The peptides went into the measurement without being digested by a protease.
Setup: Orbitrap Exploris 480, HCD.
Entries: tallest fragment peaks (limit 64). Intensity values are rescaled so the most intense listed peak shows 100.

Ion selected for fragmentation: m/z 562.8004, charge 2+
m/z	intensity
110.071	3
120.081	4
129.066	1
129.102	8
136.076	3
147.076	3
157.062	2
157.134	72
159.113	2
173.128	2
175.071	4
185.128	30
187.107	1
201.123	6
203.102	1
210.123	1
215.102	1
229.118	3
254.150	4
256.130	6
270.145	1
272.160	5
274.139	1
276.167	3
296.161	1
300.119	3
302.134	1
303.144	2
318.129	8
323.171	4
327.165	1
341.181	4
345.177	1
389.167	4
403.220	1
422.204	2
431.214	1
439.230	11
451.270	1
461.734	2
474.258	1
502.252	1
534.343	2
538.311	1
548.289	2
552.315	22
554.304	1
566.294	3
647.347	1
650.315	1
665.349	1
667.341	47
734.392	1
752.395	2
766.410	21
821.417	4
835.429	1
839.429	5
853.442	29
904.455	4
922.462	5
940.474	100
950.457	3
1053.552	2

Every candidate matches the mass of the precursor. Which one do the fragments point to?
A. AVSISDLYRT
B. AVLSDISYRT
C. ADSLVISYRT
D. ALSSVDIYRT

Answer: D, ALSSVDIYRT.

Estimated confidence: very high, 99%
Fragment annotation: imm Y (136.076), int SS-CO (147.076), int SS-H2O (157.062), a2 (157.134), int SV-CO (159.113), int LS-CO (173.128), int SS (175.071), b2 (185.128), int SV (187.107), int LS (201.123), int VD (215.102), int DI (229.118), b3-H2O (254.150), int SSV-H2O (256.130), b3 (272.160), int SSV (274.139), y2 (276.167), int SVD (302.134), b4-H2O (341.181), int SSVD (389.167), y3-NH3 (422.204), y3 (439.230), y8-H2O^2+ (461.734), y4 (552.315), y5-NH3 (650.315), y5 (667.341), y6 (766.410), y7-H2O (835.429), y7 (853.442), y8-H2O (922.462), y8 (940.474), y9 (1053.552)